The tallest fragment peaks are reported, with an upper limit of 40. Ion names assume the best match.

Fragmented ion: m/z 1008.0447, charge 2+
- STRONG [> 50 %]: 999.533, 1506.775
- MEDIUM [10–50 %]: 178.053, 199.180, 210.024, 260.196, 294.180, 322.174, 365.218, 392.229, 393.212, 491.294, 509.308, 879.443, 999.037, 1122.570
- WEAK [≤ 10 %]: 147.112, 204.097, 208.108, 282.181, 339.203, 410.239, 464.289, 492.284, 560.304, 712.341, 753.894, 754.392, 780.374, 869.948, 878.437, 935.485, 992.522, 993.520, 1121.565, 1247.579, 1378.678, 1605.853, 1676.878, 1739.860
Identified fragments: 147.112 (y1 +K), 260.196 (y2 +L), 560.304 (y5 +GQD), 1506.775 (y14), 753.894 (y14^2), 1605.853 (y15 +V), 1676.878 (y16 +A), 339.203 (b3 +QPI), 410.239 (b4 +A), 509.308 (b5 +V), 208.108 (b2-H2O), 322.174 (b3-NH3), 392.229 (b4-H2O), 393.212 (b4-NH3), 491.294 (b5-H2O), 492.284 (b5-NH3), 999.037 (prec-H2O^2), 999.533 (prec-NH3^2), 282.181 (int PIA), 754.392 (y14^2 13C)
Top hit: QPIAVPSNVTIALEGQDLK plus a sodium ion in place of a proton (+21.982 Da), site not determined [about even]

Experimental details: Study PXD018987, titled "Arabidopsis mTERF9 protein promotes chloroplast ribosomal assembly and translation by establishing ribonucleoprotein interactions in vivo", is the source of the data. Origin (species): Arabidopsis thaliana. Proteolysis was carried out with trypsin. The instrument used was Q Exactive.